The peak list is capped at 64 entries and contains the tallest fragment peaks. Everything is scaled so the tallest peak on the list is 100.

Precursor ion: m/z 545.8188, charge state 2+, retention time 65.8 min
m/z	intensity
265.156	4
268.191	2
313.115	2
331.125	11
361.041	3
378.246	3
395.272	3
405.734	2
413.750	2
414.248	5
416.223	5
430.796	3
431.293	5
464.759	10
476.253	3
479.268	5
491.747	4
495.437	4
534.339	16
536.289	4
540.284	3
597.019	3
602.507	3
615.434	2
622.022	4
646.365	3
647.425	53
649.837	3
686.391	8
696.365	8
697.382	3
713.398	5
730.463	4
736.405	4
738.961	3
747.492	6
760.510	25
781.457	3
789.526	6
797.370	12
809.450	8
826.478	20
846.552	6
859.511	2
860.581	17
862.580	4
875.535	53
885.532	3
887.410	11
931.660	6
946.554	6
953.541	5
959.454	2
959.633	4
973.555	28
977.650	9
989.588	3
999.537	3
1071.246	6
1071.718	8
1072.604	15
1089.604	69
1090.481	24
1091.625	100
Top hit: TNDILRLFV (confident)
Chemical formula: C50H83N13O14; Calculated monoisotopic mass: 1089.6182 Da; Error: +4.4 ppm; Explained intensity: 36%; Protein match: Very long-chain specific acyl-CoA dehydrogenase, mitochondrial (ACADVL, P49748); Organism: Homo sapiens; Measured neutral mass: 1089.623 Da; Residues the ladder does not order: none
Assignments:
265.16,y2+ +FV
378.25,y3+ +L
534.34,y4+ +R
647.43,y5+ +L
760.51,y6+ +I
875.54,y7+ +D
989.59,y8+ +N
331.13,b3+ +TND
713.40,b6+ +ILR
826.48,b7+ +L
413.75,b7++
973.56,b8+ +F
313.12,b3-H2O+
696.37,b6-NH3+
809.45,b7-NH3+

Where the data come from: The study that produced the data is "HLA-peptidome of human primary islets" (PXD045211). The sample comes from Homo sapiens. The study asks how interferon-alpha changes the HLA class I peptide repertoire presented by pancreatic beta cells, relevant to type 1 diabetes. This dataset holds the validation arm: HLA-I-bound peptides eluted from untreated primary human islet preparations from two non-diabetic donors, each injected twice. Experimental condition: material: pancreatic islets; clinical group: non-diabetic donor; treatment: none (untreated); extract: HLA class I-bound peptides (W6/32 immunoprecipitation). Data were acquired on peptides that had not been treated with a protease. Mass spectrometer used: timsTOF SCP.